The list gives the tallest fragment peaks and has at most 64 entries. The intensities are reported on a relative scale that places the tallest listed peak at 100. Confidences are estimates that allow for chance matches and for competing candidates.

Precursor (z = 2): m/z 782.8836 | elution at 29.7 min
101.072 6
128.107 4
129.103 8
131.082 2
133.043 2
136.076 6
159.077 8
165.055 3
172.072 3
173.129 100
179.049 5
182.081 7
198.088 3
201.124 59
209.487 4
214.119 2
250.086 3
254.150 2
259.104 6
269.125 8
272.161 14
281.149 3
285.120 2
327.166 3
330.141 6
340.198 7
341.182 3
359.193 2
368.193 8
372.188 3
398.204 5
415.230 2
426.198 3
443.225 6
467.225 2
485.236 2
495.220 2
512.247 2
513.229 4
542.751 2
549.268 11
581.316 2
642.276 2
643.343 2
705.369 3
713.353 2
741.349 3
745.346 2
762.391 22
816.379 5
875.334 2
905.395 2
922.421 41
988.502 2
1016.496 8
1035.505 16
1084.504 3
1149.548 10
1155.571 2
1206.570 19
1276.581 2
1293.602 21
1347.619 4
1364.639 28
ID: TVASGNLC[+57.0215]GRPGNVY
Posterior probability: 99%
Formula: C65H105N21O22S; Calculated mass: 1563.7464 Da; Precursor error: +4.0 ppm; Matched intensity: 83%; Bond coverage: 11 of 14; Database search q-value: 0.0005; Observed mass: 1563.753 Da; Termini: one end was not made by the enzyme
Annotated peaks: {"AS-CO internal": 131.082, "C(cam) immonium": 133.043, "Y immonium": 136.076, "AS internal": 159.077, "GN internal": 172.072, "a2": 173.129, "y1": 182.081, "b2": 201.124, "NV internal": 214.119, "b3-H2O": 254.150, "SGN internal": 259.104, "PGN internal": 269.125, "b3": 272.161, "y2": 281.149, "ASGN internal": 330.141, "b4-H2O": 341.182, "b4": 359.193, "PGNV internal": 368.193, "SGNL internal": 372.188, "b5-H2O": 398.204, "b6-H2O": 512.247, "b6-NH3": 513.229, "y5": 549.268, "b7": 643.343, "y6": 705.369, "y7": 762.391, "y8-NH3": 905.395, "y8": 922.421, "a10": 988.502, "b10": 1016.496, "y9": 1035.505, "y10": 1149.548, "y11": 1206.570, "y12-NH3": 1276.581, "y12": 1293.602, "y13-NH3": 1347.619, "y13": 1364.639}

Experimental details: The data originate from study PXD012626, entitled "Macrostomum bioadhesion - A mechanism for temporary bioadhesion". The sample was sourced from Macrostomum lignano. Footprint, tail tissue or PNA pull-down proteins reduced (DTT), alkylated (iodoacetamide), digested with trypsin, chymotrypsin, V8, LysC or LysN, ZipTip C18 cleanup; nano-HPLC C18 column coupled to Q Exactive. Experimental condition: strain: DV1; material: tail tissue; extract: deglycosylated. Proteolysis was carried out with Lys-N. Recorded with HCD fragmentation (instrument: Q Exactive).